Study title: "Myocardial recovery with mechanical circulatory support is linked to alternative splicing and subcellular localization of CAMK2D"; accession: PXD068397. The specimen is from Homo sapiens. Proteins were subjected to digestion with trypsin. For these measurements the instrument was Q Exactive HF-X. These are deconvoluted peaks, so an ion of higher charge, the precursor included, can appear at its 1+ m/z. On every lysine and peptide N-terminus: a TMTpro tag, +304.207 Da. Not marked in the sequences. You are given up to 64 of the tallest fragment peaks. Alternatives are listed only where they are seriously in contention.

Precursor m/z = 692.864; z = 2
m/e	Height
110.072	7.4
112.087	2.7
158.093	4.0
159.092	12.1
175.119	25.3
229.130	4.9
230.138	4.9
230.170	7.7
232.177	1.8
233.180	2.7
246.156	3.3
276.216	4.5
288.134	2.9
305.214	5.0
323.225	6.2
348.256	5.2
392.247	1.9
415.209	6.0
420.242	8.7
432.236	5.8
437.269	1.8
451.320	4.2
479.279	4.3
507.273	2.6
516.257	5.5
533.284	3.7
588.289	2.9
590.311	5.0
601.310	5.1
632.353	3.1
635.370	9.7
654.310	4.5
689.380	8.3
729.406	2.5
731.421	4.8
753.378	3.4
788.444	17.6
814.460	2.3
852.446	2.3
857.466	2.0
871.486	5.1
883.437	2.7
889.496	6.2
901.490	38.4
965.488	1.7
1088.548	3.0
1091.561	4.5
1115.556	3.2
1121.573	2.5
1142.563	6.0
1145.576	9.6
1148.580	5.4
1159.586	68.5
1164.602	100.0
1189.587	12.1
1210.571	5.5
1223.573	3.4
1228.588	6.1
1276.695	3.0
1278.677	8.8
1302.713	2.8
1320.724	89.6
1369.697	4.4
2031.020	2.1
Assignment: DSM(+15.99)VVTWAR
Reliability: 99%
Formula: C54[13C]7H98N14[15N]2O18S | Calculated monoisotopic mass: 1383.7141 Da | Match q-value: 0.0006 | Protein match: Titin (TTN, Q8WZ42) | Location: 25843-25851 | Protein's organism: Homo sapiens | Measured neutral mass: 1383.713 Da | Residues the ladder does not order: none
Peak annotations:
| m/z | ion |
|---|---|
| 175.119 | y(1) +R |
| 246.156 | y(2) +A |
| 432.236 | y(3) +W |
| 533.284 | y(4) +T |
| 632.353 | y(5) +V |
| 731.421 | y(6) +V |
| 965.488 | y(8) +SM(+15.99) |
| 420.242 | b(1) +D |
| 507.273 | b(2) +S |
| 654.310 | b(3) +M(+15.99) |
| 753.378 | b(4) +V |
| 852.446 | b(5) +V |
| 158.093 | y(1)-NH3 |
| 229.130 | y(2)-NH3 |
| 415.209 | y(3)-NH3 |
| 516.257 | y(4)-NH3 |
| 814.460 | y(7)-CH4SO |
| 901.490 | y(8)-CH4SO |
| 590.311 | b(3)-CH4SO |
| 689.380 | b(4)-CH4SO |
| 788.444 | b(5)-CH4SO |
| 889.496 | b(6)-CH4SO |
| 1121.573 | b(7)-H2O |
| 392.247 | a(1) |
| 479.279 | a(2) |
| 112.087 | imm. R-NH3 |
| 159.092 | imm. W |
| 305.214 | cleaved tag |